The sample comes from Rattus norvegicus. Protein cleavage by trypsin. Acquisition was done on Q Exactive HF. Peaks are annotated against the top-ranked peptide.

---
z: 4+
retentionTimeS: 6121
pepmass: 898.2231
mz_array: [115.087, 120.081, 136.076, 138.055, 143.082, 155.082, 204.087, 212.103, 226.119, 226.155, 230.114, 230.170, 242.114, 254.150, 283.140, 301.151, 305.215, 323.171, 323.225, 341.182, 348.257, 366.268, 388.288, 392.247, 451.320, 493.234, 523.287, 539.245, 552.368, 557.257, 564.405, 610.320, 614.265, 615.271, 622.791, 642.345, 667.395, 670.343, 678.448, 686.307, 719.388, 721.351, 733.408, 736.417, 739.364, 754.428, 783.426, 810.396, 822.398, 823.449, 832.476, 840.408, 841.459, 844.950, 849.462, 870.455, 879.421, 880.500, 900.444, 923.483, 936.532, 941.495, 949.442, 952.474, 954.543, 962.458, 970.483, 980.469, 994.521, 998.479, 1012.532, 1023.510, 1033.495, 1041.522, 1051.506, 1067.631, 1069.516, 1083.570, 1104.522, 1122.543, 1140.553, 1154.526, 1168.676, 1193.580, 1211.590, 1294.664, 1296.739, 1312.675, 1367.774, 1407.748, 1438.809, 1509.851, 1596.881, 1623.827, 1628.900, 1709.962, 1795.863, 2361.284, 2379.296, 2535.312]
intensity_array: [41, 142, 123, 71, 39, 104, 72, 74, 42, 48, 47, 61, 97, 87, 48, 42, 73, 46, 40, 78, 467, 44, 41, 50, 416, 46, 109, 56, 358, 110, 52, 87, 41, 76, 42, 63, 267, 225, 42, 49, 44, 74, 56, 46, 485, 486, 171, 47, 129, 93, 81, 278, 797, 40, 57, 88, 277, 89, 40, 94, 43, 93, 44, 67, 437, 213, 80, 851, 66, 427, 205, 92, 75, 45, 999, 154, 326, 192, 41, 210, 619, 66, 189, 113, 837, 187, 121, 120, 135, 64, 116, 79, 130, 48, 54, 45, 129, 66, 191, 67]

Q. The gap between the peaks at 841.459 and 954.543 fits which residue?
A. Here the gap is 113.084, a match for leucine or isoleucine (L/I) with its residue mass of 113.084.

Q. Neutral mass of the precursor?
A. Subtract 1.00728 from the m/z and multiply the result by 4: 3588.863 Da.

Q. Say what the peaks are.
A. 115.087 int AA-28; 143.082 int AA; 155.082 int PG; 212.103 int QT-18; 226.119 int APG; 230.114 int QT; 254.150 int PGV; 283.140 int AQT-18; 301.151 int AQT; 305.215 cleaved tag; 341.182 int PGVS; 392.247 b1; 451.320 y1; 523.287 b2; 552.368 y2; 557.257 int PGVSSE; 610.320 b3; 667.395 y3; 721.351 b4-18; 736.417 y4-18; 739.364 b4; 754.428 y4; 822.398 b5-18; 823.449 y5-18; 840.408 b5; 841.459 y5; 879.421 b6-18; 936.532 y6-18; 954.543 y6; 970.483 a7; 980.469 b7-18; 998.479 b7; 1041.522 a8; 1051.506 b8-18; 1067.631 y7; 1069.516 b8; 1122.543 b9-18; 1140.553 b9; 1168.676 y8; 1193.580 b10-18; 1211.590 b10; 1296.739 y9; 1367.774 y10; 1438.809 y11; 1509.851 y12; 1596.881 y13; 1709.962 y14; 2361.284 y21-18; 2379.296 y21

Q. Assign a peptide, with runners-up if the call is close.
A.
- (+304.21)-SMSETGTAAAPGVSSELLSAAAQTLLSSDTK(+304.21): near certain

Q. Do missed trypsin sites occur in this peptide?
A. None were missed.

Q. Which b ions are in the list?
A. b1, b2, b3, b4, b5, b7, b8, b9 and b10.